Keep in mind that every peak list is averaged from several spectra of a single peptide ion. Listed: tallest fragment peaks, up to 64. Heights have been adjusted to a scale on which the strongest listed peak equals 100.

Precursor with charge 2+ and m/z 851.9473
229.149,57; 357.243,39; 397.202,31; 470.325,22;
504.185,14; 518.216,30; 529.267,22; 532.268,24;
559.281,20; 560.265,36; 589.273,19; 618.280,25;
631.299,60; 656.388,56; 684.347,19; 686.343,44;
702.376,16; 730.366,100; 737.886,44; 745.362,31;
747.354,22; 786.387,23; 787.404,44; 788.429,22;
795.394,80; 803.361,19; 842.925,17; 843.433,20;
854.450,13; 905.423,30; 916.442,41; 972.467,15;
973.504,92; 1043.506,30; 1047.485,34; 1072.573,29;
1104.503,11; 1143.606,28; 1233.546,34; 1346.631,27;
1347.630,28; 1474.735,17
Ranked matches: {"LPADYAVWMGEIKPL": "very high, 99%"}
Chemical formula: C81H123N17O21S
Monoisotopic mass: 1701.8800 Da
Residues whose order the peaks leave open: P2-D4
Labelled peaks:
y2 229.149
y3 357.243
y4 470.325
y6 656.388
y8 973.504
y9 1072.573
y10 1143.606
y14++ 795.394
b4 397.202
b5 560.265
b6 631.299
b7 730.366
b8 916.442
b9 1047.485
b10 1104.503
b11 1233.546
b12 1346.631
b13 1474.735
b14++ 786.387
a5 532.268
a7 702.376
parent-H2O++ 842.925
parent-NH3++ 843.433
internal WMGE 504.185
internal PADYA 518.216
b12 13C 1347.630

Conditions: Species: Zea mays. For these spectra the fragmentation method was CID.